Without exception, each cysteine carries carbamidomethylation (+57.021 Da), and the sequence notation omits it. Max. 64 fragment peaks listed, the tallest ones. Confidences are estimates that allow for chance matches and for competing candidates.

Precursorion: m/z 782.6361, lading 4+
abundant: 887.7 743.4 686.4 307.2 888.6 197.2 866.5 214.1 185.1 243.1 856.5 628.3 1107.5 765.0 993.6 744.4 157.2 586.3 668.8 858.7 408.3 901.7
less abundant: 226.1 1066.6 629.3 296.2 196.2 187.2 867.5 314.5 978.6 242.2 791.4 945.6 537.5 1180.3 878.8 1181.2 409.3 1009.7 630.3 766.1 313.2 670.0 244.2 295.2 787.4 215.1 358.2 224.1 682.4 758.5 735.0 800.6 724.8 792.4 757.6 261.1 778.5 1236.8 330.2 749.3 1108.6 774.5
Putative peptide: QLALETIDINKDPYFMKNHLGSYECK, probability 0.99
Elemental formula: C139H215N35O43S2
Precursor error: -0.0 ppm
Cleavages seen: 14 of 25
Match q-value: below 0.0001
Protein's organism: Mus musculus
Residues the ladder does not order: Q1-L2, D8-D12, P13-Y14, F15-K17, S22-E24, C25-K26
Annotation:
887.7  y14^2
743.4  y6
686.4  y5
307.2  y2
866.5  b8-H2O
214.1  a2
856.5  y7
1107.5  y9
993.6  y8
744.4  y6 iso1
858.7  y21^3
901.7  y22^3
296.2  b3-NH3
242.2  b2
537.5  b5-H2O
1180.3  y19^2
313.2  b3
295.2  b3-H2O
787.4  y19^3
757.6  y12^2
778.5  parent-H2O^4
1236.8  y20^2
1108.6  y9 iso1

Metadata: Species: Mus musculus. The peptides result from digestion with trypsin. Fragment masses are of low resolution, good to about 0.5 m/z.